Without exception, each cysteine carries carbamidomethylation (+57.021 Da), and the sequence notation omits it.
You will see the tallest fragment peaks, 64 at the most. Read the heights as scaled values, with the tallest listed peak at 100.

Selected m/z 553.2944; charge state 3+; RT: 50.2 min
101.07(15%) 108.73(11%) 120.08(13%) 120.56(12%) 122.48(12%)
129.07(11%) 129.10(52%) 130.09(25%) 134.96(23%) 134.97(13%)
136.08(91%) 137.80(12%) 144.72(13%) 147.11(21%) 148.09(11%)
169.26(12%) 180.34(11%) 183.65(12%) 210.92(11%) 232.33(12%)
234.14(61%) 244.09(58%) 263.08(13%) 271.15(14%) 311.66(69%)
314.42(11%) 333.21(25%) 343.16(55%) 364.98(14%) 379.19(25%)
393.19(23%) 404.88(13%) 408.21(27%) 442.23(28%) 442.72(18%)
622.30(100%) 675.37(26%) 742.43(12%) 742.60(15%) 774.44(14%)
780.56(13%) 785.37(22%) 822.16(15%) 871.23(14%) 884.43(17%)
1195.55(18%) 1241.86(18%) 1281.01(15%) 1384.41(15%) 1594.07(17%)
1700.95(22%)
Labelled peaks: 101.07: imm Q; 129.10: y1-H2O+; 130.09: y1-NH3+; 136.08: imm Y; 147.11: y1+; 234.14: y2+; 244.09: int(DQ); 271.15: b3+; 311.66: b6++; 333.21: y3+; 343.16: int(VDQ); 393.19: b7++; 408.21: b4+; 442.23: int(VVDQ); 442.72: b8++; 622.30: b6+; 675.37: y6+; 785.37: b7+; 884.43: b8+
Match: GGRHVDYVVDQVVSK, 99%
Calculated monoisotopic mass: 1656.8584 Da | Matched intensity: 62% | Backbone bonds with an ion: 9 of 14 | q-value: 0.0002 | From protein: DNA topoisomerase 2-beta (Top2b, Q64511) | Protein positions: 331-345 | Precursor neutral mass: 1656.861 Da | Order not shown by the fragments: G1-R3, V5-D6, D10-V12

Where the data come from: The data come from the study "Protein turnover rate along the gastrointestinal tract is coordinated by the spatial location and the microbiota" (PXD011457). Taxonomy: Mus musculus. Protease: trypsin. MS2 fragmentation method: HCD.